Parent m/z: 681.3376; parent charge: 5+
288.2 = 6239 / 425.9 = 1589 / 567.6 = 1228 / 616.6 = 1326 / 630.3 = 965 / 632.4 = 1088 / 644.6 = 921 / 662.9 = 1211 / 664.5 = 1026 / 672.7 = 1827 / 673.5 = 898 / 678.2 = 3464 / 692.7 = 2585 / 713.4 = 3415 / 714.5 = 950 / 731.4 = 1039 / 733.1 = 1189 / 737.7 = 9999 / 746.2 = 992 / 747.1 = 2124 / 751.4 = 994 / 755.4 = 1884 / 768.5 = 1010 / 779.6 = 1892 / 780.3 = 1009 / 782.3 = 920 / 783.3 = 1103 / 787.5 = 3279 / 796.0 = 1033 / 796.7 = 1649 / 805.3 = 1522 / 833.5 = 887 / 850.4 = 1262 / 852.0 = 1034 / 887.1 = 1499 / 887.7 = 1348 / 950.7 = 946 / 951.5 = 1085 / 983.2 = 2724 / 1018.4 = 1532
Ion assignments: 288.2: y2 +LR, 713.4: y5 +FYD, 850.4: y6 +H, 425.9: y6 2+, 1018.4: y8 +PA, 796.7: y18 3+, 950.7: y22 3+, 983.2: y23 3+ +P, 782.3: b13 2+, 567.6: b14 3+ +H, 616.6: b15 3+ +F, 692.7: b17 3+ +VE, 796.0: b19 3+ +YF, 833.5: y6-NH3, 714.5: y5 isotope
Best hit: WAKAPPVEHFDRQHFVEYFPAHFYDLR, 0.90
Calculated monoisotopic mass: 3401.6523 Da | Error: -0.2 ppm | Intensity explained: 39% | Backbone bonds with an ion: 11 of 26 | Precursor neutral mass: 3401.652 Da | Order not shown by the fragments: W1-A4, P6-H9, F10-Q13, V16-E17, Y18-F19, P20-A21, F23-D25, L26-R27

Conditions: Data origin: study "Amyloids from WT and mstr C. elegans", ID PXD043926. In terms of species, the sample is from Caenorhabditis elegans. Experimental condition: strain: N2; genotype: wild type; material: whole worms; time: young adult; extract: amyloid enrichment (water-recovered, NaCl-precipitated insoluble fraction). Proteolysis: trypsin. Fragment spectra were generated by HCD and measured on Orbitrap Fusion Lumos. Fragment m/z values are accurate only to about 0.5.